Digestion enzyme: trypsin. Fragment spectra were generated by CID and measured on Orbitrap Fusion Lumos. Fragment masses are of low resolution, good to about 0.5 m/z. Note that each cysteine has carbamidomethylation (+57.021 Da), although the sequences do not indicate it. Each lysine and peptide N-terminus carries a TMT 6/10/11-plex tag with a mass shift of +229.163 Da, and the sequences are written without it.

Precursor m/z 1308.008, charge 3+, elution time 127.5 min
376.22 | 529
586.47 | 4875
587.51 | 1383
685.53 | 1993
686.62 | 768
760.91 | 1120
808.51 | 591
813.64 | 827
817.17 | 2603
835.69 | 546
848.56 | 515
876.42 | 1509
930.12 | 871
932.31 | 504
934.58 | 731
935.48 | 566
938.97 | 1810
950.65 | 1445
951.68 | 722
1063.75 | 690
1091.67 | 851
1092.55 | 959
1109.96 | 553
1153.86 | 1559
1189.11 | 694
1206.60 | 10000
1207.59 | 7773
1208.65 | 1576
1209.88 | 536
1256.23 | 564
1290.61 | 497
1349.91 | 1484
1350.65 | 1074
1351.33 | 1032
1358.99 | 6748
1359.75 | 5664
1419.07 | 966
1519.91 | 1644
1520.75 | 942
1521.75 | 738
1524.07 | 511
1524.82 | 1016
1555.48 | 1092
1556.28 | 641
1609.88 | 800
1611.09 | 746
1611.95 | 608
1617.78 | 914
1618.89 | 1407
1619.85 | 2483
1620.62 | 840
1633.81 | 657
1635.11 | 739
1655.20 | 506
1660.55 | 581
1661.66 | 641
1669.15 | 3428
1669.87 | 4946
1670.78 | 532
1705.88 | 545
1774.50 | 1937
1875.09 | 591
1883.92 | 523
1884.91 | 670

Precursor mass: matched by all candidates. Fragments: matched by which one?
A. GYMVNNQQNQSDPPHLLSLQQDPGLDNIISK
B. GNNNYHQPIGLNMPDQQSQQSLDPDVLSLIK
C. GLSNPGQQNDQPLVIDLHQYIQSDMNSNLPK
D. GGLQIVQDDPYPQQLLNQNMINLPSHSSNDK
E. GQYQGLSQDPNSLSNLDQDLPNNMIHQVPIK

Answer: E

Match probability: 0.99
Ion assignments:
376.22  y1
586.47  y3
685.53  y4
813.64  y5
950.65  y6
1063.75  y7
1519.91  y11
817.17  y12^2
1358.99  y22^2
1524.07  y25^2
876.42  b6
1091.67  b8
1206.60  b9
1617.78  b13
1555.48  b26^2
1669.15  b28^2
1349.91  y22-H2O^2
848.56  a6
587.51  y3 13C
686.62  y4 13C
951.68  y6 13C
1207.59  b9 13C
1520.75  y11 13C